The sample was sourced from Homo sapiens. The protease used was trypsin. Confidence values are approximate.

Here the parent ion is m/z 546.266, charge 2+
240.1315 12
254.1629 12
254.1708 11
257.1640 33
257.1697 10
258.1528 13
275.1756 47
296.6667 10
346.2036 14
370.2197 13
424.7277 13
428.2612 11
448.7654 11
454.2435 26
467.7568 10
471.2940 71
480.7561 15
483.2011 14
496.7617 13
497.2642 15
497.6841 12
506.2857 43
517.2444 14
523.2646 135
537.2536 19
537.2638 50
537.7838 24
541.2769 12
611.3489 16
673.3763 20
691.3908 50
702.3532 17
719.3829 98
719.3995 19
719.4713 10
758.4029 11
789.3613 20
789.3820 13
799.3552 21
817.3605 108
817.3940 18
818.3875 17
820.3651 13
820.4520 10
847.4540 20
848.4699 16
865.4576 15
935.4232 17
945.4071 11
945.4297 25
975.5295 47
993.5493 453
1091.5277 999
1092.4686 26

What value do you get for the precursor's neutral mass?
1090.517 Da, calculated as (m/z − 1.00728) × 2.

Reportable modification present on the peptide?
Yes, namely phosphorylation on S5.

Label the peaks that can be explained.
275.1756 → y2 +QK
471.2940 → y4 +PV
935.4232 → y8
254.1629 → b2 +RP
454.2435 → b4 +EA
817.3605 → b7 +S[+79.9663]PV
945.4297 → b8 +Q
257.1640 → y2-H2O
611.3489 → y6-H3PO4
820.3651 → y7-H2O
523.2646 → b5-H3PO4
719.3829 → b7-H3PO4
799.3552 → b7-H2O
847.4540 → b8-H3PO4
537.2638 → parent-H2O^2
1091.5277 → parent

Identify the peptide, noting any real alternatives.
* RPEAS[+79.9663]PVQK [very strong, 99%]

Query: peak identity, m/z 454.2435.
Ion b4 is the peak at m/z 454.2435: the first 4 residues (RPEA), charge 1+.

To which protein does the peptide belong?
MAP7 domain-containing protein 1 (MAP7D1, Q3KQU3), residues 406 to 414.

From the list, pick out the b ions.
b2, b4, b7 and b8.